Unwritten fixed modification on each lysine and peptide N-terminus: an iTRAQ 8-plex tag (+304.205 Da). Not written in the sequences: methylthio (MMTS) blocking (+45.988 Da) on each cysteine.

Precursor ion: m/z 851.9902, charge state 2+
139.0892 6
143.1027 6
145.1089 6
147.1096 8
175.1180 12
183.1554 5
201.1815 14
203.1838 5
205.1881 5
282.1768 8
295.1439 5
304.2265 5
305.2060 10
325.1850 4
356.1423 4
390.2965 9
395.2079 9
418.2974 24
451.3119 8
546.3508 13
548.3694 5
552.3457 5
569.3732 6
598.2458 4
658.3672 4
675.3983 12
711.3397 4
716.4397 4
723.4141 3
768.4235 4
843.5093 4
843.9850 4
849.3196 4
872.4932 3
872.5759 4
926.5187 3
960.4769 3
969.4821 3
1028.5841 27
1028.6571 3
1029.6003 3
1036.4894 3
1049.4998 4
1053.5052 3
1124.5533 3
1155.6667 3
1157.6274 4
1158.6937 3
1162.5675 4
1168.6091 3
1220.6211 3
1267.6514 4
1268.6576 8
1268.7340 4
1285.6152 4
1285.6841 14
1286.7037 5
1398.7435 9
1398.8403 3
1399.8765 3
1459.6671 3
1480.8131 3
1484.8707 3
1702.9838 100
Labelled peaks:
| m/z | ion |
|---|---|
| 175.1180 | y1 |
| 569.3732 | y5 |
| 716.4397 | y6 |
| 1028.5841 | y9 |
| 1157.6274 | y10 |
| 1285.6841 | y11 |
| 418.2974 | b1 |
| 546.3508 | b2 |
| 675.3983 | b3 |
| 552.3457 | y5-NH3 |
| 1268.6576 | y11-NH3 |
| 658.3672 | b3-NH3 |
| 1398.7435 | b10-NH3 |
| 390.2965 | a1 |
Possible sequences:
1) IQEPNTFPAILR (99%)
Modified residues: only the fixed ones | Calculated mass: 1701.9721 Da | Mass error: -3.6 ppm | Matched intensity: 32% | Protein match: N-acetylglucosamine-6-sulfatase (GNS, P15586) | Position in protein: 126-137 | Protein's organism: Homo sapiens | Observed mass: 1701.966 Da | Order not fixed by the main ion series: P4-T6, P8-L11

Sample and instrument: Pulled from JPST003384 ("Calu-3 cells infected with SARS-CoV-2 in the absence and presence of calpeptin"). The biological material was derived from Homo sapiens. Experimental condition: strain: Calu-3; material: cells. Peptides were generated by digestion with trypsin. MS instrument: TripleTOF 5600.